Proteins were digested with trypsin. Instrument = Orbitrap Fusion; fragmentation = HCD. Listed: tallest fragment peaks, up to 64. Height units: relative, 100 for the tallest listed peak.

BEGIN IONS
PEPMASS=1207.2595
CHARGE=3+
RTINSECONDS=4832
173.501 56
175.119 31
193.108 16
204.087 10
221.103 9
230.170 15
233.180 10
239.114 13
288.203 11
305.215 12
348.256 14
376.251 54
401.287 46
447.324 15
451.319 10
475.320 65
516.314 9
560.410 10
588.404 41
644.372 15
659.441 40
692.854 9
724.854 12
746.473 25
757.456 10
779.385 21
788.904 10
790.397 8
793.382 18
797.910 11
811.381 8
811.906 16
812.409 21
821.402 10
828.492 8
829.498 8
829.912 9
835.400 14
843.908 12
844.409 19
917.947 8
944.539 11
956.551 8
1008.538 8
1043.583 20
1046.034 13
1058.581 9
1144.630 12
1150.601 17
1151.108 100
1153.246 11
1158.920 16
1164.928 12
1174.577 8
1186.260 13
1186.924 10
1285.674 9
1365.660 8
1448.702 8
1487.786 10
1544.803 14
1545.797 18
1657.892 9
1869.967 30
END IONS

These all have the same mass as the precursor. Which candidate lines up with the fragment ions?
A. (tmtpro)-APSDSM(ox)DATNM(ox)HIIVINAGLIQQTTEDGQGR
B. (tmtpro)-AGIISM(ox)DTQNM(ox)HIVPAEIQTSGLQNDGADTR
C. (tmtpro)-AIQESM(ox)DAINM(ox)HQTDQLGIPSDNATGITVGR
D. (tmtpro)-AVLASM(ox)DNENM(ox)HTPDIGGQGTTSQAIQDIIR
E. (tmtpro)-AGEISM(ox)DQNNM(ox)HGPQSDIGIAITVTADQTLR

D = (tmtpro)-AVLASM(ox)DNENM(ox)HTPDIGGQGTTSQAIQDIIR.

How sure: 99%
Interpreted peaks: 175.119 y1; 221.103 internal HT-H2O; 239.114 internal HT; 288.203 y2; 305.215 whole tag; 348.256 a1; 376.251 b1; 401.287 y3; 447.324 a2; 475.320 b2; 516.314 y4; 560.410 a3; 588.404 b3; 644.372 y5; 659.441 b4; 746.473 b5; 757.456 y6; 828.492 y7; 829.498 y7 isotope; 944.539 b7-CH4SO; 956.551 y8; 1008.538 b7; 1043.583 y9; 1046.034 y20-NH3²⁺; 1058.581 b8-CH4SO; 1144.630 y10; 1285.674 y12-NH3; 1365.660 b10; 1448.702 b11-CH4SO; 1487.786 y14; 1544.803 y15; 1545.797 y15 isotope; 1657.892 y16; 1869.967 y18